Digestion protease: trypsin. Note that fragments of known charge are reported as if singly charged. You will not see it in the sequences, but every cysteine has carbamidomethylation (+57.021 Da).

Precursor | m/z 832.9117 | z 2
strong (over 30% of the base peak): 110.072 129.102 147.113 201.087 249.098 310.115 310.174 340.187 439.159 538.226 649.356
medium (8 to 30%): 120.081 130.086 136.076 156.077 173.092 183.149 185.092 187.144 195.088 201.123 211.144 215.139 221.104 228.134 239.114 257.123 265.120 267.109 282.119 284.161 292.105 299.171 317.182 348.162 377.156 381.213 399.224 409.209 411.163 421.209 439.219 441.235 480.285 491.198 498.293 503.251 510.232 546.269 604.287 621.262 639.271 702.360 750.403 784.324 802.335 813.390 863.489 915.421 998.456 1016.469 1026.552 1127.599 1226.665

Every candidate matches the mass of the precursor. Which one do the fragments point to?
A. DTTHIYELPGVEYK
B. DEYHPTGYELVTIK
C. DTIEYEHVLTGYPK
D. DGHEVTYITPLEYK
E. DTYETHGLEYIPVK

Choice D, DGHEVTYITPLEYK.

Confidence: very high, 99%
Peak annotations:
110.072  imm. H
439.159  b4
310.115  b3
649.356  y5
310.174  y2
249.098  int. HE-H2O
340.187  int. PLE
538.226  b5
147.113  y1
129.102  y1-H2O
136.076  imm. Y
1127.599  y9
750.403  y6
215.139  int. IT
267.109  int. HE
292.105  b3-H2O
211.144  int. PL
784.324  b7-H2O
130.086  y1-NH3
411.163  a4
421.209  y3-H2O
998.456  b9-H2O
621.262  b6-H2O
1226.665  y10
639.271  b6
802.335  b7
265.120  int. TY
439.219  y3
183.149  int. PL-CO
1016.469  b9
441.235  int. TPLE
915.421  b8
510.232  a5
1026.552  y8
503.251  int. PLEY
239.114  int. HE-CO
201.123  int. VT
282.119  a3
195.088  int. GH
187.144  int. IT-CO
863.489  y7